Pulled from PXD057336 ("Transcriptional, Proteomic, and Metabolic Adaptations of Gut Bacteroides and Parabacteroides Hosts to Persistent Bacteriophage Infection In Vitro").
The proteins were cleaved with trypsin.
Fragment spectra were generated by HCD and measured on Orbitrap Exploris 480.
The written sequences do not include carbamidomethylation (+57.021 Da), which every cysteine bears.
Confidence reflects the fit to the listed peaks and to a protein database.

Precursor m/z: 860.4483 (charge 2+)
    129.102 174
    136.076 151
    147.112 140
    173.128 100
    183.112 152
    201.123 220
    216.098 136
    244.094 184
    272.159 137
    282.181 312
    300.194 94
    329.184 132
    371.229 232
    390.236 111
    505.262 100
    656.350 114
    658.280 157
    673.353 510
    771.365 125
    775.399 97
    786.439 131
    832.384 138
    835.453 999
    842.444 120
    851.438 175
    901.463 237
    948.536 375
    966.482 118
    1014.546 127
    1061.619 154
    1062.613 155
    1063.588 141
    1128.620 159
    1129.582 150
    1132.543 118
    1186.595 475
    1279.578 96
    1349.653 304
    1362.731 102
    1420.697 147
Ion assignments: y1 (147.112), y4 (390.236), y5 (505.262), y7 (673.353), y8 (786.439), y9 (901.463), y10 (1014.546), y11 (1129.582), y12 (1186.595), y13 (1349.653), y14 (1420.697), b2 (201.123), b3 (300.194), b4 (371.229), y1-H2O (129.102), b2-H2O (183.112), b3-H2O (282.181), a2 (173.128), parent-H2O 2+ (851.438), internal TVA (272.159), Y immonium (136.076)
Ranked matches: {"VTVAYGDIDLPADATAK": "90%"}
Monoisotopic mass: 1718.8727 Da; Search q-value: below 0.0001; Measured neutral mass: 1718.882 Da; Order taken from the database: V1-T2, P11-A12, A14-A16